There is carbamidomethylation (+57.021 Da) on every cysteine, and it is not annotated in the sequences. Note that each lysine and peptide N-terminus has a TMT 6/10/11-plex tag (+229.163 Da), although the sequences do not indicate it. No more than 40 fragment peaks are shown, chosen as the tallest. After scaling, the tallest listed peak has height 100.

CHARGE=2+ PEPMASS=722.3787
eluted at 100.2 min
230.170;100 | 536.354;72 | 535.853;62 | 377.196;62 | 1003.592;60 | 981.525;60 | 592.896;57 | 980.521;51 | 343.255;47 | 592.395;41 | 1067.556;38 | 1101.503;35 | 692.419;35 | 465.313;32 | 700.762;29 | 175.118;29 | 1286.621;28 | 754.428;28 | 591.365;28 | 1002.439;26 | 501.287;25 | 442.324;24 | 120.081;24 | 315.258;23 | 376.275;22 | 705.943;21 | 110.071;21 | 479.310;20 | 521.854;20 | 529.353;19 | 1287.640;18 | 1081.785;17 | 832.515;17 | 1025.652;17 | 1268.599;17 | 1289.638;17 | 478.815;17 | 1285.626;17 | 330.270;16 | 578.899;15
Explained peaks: 175.118 y1 | 230.170 tag ion | 315.258 a1 | 343.255 b1 | 377.196 y3 | 442.324 b2 | 529.353 b3 | 692.419 b4 | 1002.439 y8 | 1067.556 b7 | 1101.503 y9
Peptide matches: {"LVSYPYDMAR": 0.99}
Calculated mass: 1442.7431 Da
Organism: Felis catus
Probable second peptide in the scan: VGDKVLLPEYGGTK (3+, m/z 721.77): 376.275 y1 | 501.287 b3 | 591.365 y4 | 754.428 y5 | 980.521 y7

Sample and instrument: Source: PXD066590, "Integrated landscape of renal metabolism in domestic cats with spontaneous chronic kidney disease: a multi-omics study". Organism of origin: Felis catus. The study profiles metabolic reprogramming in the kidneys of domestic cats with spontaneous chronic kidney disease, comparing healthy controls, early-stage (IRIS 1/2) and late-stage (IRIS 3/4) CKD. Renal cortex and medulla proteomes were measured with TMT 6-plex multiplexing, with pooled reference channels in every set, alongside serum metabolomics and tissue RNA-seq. Experimental condition: material: kidney medulla. Protease used: trypsin. Measured on Orbitrap Fusion Lumos.